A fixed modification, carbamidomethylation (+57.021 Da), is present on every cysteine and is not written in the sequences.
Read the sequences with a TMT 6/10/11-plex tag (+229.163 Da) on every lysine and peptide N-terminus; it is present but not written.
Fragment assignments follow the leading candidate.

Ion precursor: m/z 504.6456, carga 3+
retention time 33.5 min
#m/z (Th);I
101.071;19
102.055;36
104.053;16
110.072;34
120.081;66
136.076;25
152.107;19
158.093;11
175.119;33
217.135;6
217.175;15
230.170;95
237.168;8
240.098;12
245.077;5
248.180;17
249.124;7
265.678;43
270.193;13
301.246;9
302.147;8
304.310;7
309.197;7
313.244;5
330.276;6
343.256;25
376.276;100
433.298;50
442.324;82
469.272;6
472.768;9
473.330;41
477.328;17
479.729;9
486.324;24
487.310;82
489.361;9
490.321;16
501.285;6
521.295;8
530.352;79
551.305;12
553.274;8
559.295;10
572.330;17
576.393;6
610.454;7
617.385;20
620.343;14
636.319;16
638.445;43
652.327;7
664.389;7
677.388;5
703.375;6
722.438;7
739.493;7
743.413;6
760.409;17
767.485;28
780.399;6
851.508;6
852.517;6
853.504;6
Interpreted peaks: y1 +K (376.276) | y2 +G (433.298) | y3 +P (530.352) | y3^2 (265.678) | y4 +S (617.385) | y4^2 (309.197) | b1 +I (343.256) | b2 +V (442.324) | b4 +PV (638.445) | b5 +E (767.485) | a4 (610.454) | a5 (739.493) | imm Q (101.071) | imm E (102.055) | tag ion (230.170)
Call: IVPVEQSPGK (very strong)
Modifications: only the fixed ones
Precursor error: +1.6 ppm
Intensity explained: 47%
Bonds covered: 8 of 9
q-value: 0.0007
Protein match: Consortin, connexin sorting protein (Cnst, A0A8I5ZKG8)
Neutral mass: 1510.915 Da
Order not fixed by the main ion series: P3-V4

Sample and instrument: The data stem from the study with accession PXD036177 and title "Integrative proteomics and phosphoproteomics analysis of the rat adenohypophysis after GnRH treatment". Taxon: Rattus norvegicus. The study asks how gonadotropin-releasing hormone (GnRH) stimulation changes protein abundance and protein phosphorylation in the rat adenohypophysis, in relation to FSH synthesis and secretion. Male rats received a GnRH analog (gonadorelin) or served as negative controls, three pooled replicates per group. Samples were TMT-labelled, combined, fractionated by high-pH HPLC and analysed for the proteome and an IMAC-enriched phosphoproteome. Recorded for this sample: material: adenohypophysis; multiplexed conditions: negative control and GnRH (gonadorelin) treated. The digestion used trypsin. Instrument: Q Exactive HF (fragmentation by HCD).